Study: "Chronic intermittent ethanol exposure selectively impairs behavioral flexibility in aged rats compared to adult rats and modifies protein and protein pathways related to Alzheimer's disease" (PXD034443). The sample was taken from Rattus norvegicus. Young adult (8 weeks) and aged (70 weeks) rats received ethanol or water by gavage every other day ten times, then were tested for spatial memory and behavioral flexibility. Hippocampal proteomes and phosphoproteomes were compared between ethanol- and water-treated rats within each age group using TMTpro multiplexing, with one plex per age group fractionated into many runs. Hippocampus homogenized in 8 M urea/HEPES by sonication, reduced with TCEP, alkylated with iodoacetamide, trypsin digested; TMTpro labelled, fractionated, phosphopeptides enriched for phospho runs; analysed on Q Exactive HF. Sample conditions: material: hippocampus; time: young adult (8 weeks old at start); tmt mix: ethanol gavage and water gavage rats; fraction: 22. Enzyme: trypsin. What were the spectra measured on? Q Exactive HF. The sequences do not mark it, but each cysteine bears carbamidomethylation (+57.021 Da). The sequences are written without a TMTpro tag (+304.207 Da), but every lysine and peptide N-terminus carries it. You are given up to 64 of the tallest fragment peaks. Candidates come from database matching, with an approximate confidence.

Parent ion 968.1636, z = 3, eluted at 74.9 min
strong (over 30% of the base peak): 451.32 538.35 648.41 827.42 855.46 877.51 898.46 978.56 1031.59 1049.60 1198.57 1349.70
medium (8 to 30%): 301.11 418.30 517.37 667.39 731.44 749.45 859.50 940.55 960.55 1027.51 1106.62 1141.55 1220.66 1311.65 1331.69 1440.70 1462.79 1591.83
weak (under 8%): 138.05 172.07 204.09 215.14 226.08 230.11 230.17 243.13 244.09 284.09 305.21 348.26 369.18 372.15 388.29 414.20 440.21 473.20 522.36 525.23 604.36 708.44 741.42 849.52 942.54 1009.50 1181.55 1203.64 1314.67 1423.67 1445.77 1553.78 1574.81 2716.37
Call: LVMTQTAGNEIELGNEACESK (99%)
PTMs: only the fixed ones
Molecular formula: C109[13C]14H206N28[15N]4O43S2
Calculated mass: 2901.4709 Da
Precursor mass error: -0.7 ppm
Matched intensity: 87%
Assignments: {"internal-GN": 172.07, "internal-EI-CO": 215.14, "internal-NE-H2O": 226.08, "internal-TQ": 230.11, "internal-EI": 243.13, "internal-NE": 244.09, "internal-GNE": 301.11, "tag ion": 305.21, "internal-AGNE": 372.15, "internal-GNEI": 414.20, "b1": 418.30, "y1": 451.32, "b2": 517.37, "y2": 538.35, "b3": 648.41, "y3": 667.39, "b4-H2O": 731.44, "b4": 749.45, "y4": 827.42, "a5": 849.52, "b5-H2O": 859.50, "b5": 877.51, "y5": 898.46, "b6-H2O": 960.55, "b6": 978.56, "y6-H2O": 1009.50, "y6": 1027.51, "b7-H2O": 1031.59, "b7": 1049.60, "b8": 1106.62, "y7": 1141.55, "y8-NH3": 1181.55, "y8": 1198.57, "b9-NH3": 1203.64, "b9": 1220.66, "y9": 1311.65, "b10-H2O": 1331.69, "b10": 1349.70, "y10-NH3": 1423.67, "y10": 1440.70, "b11-NH3": 1445.77, "b11": 1462.79, "y11": 1553.78, "b12-NH3": 1574.81, "b12": 1591.83}